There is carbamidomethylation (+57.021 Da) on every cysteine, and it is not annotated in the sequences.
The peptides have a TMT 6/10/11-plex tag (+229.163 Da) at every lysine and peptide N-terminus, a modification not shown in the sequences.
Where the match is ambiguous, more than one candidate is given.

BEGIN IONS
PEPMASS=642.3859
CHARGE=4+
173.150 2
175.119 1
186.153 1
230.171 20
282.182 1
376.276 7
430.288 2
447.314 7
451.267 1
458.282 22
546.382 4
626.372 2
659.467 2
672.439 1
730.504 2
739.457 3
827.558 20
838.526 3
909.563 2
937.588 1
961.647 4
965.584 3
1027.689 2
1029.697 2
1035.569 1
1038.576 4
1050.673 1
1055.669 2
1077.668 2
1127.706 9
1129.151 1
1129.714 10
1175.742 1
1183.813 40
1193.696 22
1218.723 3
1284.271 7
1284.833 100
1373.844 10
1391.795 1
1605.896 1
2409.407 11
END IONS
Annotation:
376.276	y1
961.647	y4
1175.742	y6
1373.844	y8
965.584	b4
1193.696	b6
1391.795	b8
1605.896	b10
937.588	a4
230.171	intact tag
Ranking:
1. YKQSLDPTVDEVKK (prob. 0.90)
Molecular formula: C105[13C]16H200N22[15N]4O33; Precursor mass error: -1.7 ppm; Matched intensity: 20%; Bonds covered: 5 of 13; From protein: Regulatory-associated protein of mTOR (RPTOR, Q8N122); Protein's organism: Homo sapiens; Measured neutral mass: 2565.514 Da; Residues whose order the peaks leave open: Y1-S4, L5-D6, P7-T8, V9-D10, E11-K13

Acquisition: The sample originates from Homo sapiens. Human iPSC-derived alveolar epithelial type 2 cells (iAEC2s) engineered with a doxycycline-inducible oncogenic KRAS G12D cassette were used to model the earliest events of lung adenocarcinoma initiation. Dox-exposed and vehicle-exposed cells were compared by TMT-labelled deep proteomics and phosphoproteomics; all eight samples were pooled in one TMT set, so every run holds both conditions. For digestion, trypsin was used. For these measurements the instrument was Q Exactive HF-X. Fragments with a clear isotope pattern were recalculated as singly charged ions.